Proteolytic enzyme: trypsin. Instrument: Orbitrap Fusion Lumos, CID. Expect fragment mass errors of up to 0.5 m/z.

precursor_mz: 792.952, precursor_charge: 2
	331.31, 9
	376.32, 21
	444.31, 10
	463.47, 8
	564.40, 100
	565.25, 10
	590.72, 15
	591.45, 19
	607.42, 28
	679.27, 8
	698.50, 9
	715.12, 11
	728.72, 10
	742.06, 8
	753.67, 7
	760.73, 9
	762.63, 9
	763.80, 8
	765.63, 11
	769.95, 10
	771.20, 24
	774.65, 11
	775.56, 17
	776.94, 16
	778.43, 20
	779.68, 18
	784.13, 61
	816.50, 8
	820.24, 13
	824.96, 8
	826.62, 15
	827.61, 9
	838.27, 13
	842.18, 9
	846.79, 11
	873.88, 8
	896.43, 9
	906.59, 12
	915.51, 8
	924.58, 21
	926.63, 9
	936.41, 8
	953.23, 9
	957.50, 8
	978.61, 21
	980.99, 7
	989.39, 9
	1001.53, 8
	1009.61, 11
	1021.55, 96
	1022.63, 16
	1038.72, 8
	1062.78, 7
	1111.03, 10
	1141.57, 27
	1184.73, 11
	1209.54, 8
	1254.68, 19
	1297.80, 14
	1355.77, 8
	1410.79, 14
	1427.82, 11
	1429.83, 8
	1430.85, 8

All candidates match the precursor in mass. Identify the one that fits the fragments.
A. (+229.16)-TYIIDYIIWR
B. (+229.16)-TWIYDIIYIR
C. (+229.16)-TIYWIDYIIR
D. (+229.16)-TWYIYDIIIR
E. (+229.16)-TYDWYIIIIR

Choice C ((+229.16)-TIYWIDYIIR). Match counts for b and y ions: 5 for A, 6 for B, 13 for C, 5 for D and 5 for E.

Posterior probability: 0.99
Matched peaks:
  331.31 b1
  444.31 b2
  564.40 y4
  565.25 y4 M+1
  607.42 b3
  775.56 b4-H2O or y6-NH3
  784.13 precursor-H2O++
  906.59 b5
  978.61 y7
  1021.55 b6
  1022.63 b6 M+1
  1141.57 y8
  1184.73 b7
  1254.68 y9
  1297.80 b8
  1410.79 b9